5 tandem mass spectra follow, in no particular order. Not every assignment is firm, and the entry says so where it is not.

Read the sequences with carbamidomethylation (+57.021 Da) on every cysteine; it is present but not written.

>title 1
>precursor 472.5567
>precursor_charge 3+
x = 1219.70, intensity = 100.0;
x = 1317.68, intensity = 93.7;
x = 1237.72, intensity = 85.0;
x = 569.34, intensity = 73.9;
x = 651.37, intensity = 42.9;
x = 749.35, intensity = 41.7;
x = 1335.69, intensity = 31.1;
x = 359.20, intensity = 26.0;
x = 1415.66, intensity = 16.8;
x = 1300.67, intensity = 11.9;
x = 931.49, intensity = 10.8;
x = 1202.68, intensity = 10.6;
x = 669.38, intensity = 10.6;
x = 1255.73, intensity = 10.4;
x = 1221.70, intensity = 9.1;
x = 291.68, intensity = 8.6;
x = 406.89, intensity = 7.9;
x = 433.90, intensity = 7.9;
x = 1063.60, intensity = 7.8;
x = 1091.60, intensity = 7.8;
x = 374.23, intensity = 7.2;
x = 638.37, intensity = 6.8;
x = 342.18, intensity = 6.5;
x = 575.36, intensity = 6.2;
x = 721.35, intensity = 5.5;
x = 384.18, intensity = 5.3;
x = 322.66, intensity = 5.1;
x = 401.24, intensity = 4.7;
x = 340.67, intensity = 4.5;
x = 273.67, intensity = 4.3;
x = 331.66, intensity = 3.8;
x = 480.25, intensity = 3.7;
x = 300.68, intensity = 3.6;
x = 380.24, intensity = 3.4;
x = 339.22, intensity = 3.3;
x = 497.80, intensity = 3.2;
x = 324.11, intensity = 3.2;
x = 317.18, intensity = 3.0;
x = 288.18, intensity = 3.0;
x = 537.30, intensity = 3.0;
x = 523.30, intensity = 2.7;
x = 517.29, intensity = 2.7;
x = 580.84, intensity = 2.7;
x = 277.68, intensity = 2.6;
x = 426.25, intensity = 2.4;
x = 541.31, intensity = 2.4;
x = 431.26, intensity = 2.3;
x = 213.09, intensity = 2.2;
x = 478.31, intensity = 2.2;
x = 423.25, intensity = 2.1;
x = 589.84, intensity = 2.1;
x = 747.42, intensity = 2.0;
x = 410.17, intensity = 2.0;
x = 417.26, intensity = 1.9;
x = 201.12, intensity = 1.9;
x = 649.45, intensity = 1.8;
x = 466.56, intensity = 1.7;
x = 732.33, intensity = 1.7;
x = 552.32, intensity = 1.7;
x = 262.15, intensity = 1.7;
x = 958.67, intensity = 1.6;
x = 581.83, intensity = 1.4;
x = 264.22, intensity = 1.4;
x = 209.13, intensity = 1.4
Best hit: RS(+79.97)LSRS(+79.97)PLPSR
Posterior probability: 0.98
Bonds covered: 5 of 10
Ion assignments: 569.34 (y_5), 749.35 (b_6-H3PO4), 359.20 (y_3), 1415.66 (parent), 291.68 (b_5-H3PO4^2+), 638.37 (y_6-H3PO4), 342.18 (y_3-NH3), 340.67 (b_5^2+), 331.66 (b_5-H2O^2+), 480.25 (b_8-H3PO4^2+), 339.22 (b_3-H3PO4), 497.80 (y_9-H3PO4^2+), 324.11 (b_2), 426.25 (b_4-H3PO4), 466.56 (parent-H2O^3+), 552.32 (y_5-NH3), 262.15 (y_2)

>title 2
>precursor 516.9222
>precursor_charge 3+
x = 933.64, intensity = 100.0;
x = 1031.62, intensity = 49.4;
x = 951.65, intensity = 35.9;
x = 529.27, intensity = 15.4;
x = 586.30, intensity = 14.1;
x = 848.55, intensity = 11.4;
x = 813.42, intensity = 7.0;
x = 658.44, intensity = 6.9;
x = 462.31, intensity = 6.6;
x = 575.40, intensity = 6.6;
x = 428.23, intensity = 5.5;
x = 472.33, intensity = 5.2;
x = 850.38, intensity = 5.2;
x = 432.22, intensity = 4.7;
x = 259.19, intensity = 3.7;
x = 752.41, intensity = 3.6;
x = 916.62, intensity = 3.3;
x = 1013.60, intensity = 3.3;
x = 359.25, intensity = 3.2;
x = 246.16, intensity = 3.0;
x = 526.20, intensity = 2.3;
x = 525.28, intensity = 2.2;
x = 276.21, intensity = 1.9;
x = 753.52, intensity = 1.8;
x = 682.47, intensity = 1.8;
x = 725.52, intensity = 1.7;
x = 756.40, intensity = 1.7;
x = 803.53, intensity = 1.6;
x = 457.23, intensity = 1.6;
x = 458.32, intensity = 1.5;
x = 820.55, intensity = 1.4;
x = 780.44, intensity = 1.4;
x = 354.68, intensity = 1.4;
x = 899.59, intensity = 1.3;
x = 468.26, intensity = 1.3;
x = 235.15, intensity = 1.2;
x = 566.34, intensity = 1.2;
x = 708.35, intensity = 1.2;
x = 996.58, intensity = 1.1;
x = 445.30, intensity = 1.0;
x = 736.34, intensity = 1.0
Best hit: SRTT(+79.97)PLGGLGPGEAR
Posterior probability: 0.55
Runners-up: S(+79.97)RTTPLGGLGPGEAR [0.25]; SRT(+79.97)TPLGGLGPGEAR [0.20]
These differ only in where the modification sits.
Ion assignments for the first candidate: 529.27 (y_5), 586.30 (y_6), 813.42 (y_9), 428.23 (b_4-H3PO4), 850.38 (b_8), 432.22 (y_4), 752.41 (b_8-H3PO4), 246.16 (y_2), 526.20 (b_4), 525.28 (b_5-H3PO4), 756.40 (y_8), 708.35 (a_6), 736.34 (b_6)

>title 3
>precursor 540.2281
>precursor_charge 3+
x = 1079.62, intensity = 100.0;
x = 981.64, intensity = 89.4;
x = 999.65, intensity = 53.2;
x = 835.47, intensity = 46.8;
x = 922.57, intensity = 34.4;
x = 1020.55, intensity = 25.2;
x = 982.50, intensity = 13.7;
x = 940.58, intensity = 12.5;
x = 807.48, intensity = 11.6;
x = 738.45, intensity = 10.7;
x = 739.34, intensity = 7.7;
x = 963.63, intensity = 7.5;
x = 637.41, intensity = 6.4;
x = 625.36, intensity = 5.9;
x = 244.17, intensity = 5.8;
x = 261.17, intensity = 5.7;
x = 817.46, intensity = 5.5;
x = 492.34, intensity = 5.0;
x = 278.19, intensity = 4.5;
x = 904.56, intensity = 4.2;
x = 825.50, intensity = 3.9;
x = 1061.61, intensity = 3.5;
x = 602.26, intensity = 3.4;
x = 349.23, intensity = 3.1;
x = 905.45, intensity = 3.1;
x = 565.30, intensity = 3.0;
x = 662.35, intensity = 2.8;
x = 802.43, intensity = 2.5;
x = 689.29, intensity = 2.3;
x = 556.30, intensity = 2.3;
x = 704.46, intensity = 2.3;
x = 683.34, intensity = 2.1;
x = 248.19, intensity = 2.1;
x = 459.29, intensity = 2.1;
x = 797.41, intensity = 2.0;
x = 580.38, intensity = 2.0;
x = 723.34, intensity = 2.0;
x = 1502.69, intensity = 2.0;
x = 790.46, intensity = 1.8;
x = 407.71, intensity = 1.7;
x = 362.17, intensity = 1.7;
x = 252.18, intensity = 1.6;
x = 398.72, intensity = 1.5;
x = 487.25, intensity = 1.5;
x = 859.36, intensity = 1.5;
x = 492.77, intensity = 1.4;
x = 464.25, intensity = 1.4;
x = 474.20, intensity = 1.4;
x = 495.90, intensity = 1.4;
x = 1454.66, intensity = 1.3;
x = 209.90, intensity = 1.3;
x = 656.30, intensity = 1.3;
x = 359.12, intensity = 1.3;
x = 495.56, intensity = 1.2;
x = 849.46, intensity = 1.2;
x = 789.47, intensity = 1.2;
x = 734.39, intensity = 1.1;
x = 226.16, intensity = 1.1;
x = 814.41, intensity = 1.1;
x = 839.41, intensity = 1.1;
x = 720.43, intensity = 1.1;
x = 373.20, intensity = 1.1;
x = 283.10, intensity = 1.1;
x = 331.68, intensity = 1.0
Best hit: RDSDAGSST(+79.97)PTTSTR
Posterior probability: 0.80
Runners-up: RDSDAGSS(+79.97)TPTTSTR [0.10]
These differ only in where the modification sits.
Ion assignments for the first candidate: 602.26 (b_6), 565.30 (y_5), 662.35 (y_6), 689.29 (b_7), 859.36 (b_9-H3PO4), 464.25 (y_4), 474.20 (b_4), 373.20 (y_7-H3PO4^2+), 331.68 (y_6^2+)

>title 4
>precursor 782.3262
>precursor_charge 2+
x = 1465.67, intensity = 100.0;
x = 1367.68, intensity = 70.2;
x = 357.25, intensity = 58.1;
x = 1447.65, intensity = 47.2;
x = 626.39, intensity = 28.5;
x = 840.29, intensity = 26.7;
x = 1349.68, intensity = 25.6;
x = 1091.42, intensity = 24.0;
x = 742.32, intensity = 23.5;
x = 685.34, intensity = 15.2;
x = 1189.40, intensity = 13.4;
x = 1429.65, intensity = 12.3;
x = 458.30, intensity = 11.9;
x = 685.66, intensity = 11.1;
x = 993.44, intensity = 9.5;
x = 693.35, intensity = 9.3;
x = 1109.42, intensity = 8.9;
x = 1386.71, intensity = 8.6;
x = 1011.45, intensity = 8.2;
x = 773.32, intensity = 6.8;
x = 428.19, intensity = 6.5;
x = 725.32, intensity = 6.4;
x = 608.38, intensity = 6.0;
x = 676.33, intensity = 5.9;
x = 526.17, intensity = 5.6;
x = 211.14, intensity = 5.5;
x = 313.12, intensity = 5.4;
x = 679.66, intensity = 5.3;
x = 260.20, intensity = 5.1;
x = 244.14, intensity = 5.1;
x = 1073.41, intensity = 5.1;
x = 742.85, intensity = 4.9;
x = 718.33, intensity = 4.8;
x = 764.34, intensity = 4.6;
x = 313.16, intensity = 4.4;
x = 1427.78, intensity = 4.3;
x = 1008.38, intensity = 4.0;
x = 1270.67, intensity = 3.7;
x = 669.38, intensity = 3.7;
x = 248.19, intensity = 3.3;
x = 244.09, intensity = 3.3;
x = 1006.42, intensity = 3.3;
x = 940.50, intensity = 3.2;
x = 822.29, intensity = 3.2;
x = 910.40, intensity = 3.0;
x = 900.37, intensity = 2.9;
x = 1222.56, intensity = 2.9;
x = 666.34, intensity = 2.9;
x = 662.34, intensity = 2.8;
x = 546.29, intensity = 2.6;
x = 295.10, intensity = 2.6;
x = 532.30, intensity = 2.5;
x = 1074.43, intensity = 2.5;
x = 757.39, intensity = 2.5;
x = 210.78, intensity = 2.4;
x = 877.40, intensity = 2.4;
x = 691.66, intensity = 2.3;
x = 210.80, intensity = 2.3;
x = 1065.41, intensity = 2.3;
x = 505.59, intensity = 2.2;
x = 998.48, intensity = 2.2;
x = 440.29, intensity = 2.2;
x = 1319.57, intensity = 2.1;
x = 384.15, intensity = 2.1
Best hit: RSS(+79.97)DTSGS(+79.97)PATPLK
Posterior probability: 0.80
Runners-up: RS(+79.97)SDTSGS(+79.97)PATPLK [0.10]; RSS(+79.97)DTS(+79.97)GSPATPLK [0.05]
These differ only in where the modification sits.
Ion assignments for the first candidate: 357.25 (y_3), 626.39 (y_6), 840.29 (b_8-H3PO4), 1189.40 (b_11-H2O), 458.30 (y_4), 1109.42 (b_11-H3PO4), 773.32 (parent-H2O^2+), 428.19 (b_4-H3PO4), 608.38 (y_6-H2O), 526.17 (b_4), 260.20 (y_2), 244.14 (b_2), 313.16 (b_3-H3PO4), 1008.38 (b_10-H3PO4), 940.50 (y_10-H3PO4), 440.29 (y_4-H2O), 1319.57 (b_13-H3PO4)

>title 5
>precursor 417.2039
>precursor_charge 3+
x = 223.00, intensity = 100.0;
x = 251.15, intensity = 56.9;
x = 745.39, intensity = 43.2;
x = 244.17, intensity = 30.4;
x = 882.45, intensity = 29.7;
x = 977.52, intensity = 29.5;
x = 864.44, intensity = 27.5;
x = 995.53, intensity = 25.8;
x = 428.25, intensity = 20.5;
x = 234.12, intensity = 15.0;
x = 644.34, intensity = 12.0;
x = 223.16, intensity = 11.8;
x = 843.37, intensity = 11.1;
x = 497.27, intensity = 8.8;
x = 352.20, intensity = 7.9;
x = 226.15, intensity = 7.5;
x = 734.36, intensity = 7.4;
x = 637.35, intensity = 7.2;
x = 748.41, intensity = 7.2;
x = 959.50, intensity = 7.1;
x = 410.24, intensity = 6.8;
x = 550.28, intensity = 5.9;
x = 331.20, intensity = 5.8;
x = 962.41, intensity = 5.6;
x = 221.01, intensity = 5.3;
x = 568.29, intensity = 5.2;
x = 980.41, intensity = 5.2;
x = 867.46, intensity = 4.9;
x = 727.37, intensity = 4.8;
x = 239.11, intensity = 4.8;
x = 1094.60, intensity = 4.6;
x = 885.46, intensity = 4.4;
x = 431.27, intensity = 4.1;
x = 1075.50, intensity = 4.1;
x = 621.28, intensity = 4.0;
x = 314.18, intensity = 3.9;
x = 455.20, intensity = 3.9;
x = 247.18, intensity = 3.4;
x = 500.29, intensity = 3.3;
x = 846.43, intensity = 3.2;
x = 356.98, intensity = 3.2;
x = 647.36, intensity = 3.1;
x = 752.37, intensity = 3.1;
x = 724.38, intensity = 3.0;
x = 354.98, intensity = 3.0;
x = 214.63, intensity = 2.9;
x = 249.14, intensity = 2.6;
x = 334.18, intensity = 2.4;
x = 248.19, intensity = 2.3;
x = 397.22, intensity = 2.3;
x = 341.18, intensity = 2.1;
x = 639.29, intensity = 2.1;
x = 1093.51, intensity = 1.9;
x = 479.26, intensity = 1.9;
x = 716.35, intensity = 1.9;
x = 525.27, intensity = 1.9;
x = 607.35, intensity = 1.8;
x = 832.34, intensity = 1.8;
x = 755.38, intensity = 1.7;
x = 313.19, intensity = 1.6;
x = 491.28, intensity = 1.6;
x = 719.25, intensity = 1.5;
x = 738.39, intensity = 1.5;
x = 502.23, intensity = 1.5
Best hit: GVLHTFS(+79.97)PSPK
Posterior probability: 0.98
Bonds covered: 5 of 10
Ion assignments: 745.39 (y_7-H3PO4), 244.17 (y_2), 882.45 (y_8-H3PO4), 995.53 (y_9-H3PO4), 428.25 (y_4), 644.34 (y_6-H3PO4), 843.37 (y_7), 497.27 (y_5-H3PO4), 352.20 (int LHT), 226.15 (y_2-H2O), 637.35 (b_6-H2O), 410.24 (y_4-H2O), 331.20 (y_3), 962.41 (y_8-H2O), 1094.60 (y_10-H3PO4), 1075.50 (y_9-H2O), 724.38 (b_7-H3PO4), 214.63 (y_4^2+), 249.14 (y_5-H3PO4^2+), 1093.51 (y_9), 313.19 (y_3-H2O)

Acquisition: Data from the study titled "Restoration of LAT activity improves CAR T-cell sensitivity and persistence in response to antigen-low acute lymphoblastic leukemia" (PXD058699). The sample originates from Homo sapiens. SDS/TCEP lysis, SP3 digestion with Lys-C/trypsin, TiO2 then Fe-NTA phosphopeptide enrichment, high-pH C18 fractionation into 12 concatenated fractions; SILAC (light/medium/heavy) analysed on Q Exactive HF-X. Proteins were proteolysed with trypsin. Instrument for these spectra: Q Exactive HF-X. Fragment m/z values are singly charged equivalents where a charge could be assigned, and as recorded otherwise.